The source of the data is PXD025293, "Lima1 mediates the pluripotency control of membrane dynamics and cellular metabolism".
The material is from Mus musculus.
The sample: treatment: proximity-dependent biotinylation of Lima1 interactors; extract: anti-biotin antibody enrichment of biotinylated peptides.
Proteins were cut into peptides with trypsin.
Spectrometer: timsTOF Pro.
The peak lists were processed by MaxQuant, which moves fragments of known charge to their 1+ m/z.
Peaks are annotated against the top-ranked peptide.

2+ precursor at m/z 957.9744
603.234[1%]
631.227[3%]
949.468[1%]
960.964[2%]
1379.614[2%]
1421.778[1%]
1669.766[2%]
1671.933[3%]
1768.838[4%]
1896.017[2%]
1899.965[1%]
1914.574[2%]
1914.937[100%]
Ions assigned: y11 1421.778, b5 631.227, b13 1669.766, b14 +V 1768.838, a5 603.234, parent-NH3²⁺ 949.468, parent 1914.937
First choice: FC[Carbamidomethyl]ADHPFLFFIHHVK
Confidence: fairly high, 90%
Other possibilities: n/a
PTMs: carbamidomethylation on C2
Chemical formula: C94H127N23O19S
Theoretical neutral mass: 1913.9399 Da
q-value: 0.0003
Order taken from the database: F1-D4, P6-H13